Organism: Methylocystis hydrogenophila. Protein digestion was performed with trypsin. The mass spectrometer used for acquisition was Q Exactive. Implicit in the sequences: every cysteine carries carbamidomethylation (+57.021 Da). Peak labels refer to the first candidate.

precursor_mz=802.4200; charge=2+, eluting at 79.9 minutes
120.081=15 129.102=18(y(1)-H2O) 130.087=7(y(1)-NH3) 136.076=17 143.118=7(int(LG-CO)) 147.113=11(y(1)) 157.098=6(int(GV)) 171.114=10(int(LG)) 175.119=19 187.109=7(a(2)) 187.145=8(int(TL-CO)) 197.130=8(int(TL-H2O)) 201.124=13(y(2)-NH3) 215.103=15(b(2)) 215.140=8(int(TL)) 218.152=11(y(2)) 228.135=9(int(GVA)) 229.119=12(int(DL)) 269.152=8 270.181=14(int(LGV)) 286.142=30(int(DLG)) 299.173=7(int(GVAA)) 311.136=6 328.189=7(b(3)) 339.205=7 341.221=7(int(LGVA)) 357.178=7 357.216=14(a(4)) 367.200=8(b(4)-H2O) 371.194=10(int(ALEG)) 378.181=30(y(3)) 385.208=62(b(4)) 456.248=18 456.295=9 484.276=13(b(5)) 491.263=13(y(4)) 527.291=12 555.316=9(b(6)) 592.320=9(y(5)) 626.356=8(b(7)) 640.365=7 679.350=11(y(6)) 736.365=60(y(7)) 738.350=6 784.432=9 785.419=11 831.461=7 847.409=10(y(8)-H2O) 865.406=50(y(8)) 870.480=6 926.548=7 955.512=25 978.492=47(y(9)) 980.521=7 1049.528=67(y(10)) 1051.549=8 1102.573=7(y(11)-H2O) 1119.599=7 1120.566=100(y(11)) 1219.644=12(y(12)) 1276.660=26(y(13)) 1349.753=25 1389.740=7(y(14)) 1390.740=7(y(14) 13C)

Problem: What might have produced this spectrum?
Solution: VDLGVAALEGSTLCAK
Reliability: almost certain, 99%

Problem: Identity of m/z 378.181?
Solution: The ion y(3) gives the peak at m/z 378.181; it corresponds to the last 3 residues (CAK), charge 1+.

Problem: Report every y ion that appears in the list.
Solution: y1, y2, y3, y4, y5, y6, y7, y8, y9, y10, y11, y12, y13 and y14.

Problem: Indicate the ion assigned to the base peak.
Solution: The m/z 1120.566 peak is y(11), meaning the last 11 residues (AALEGSTLCAK), charge 1+.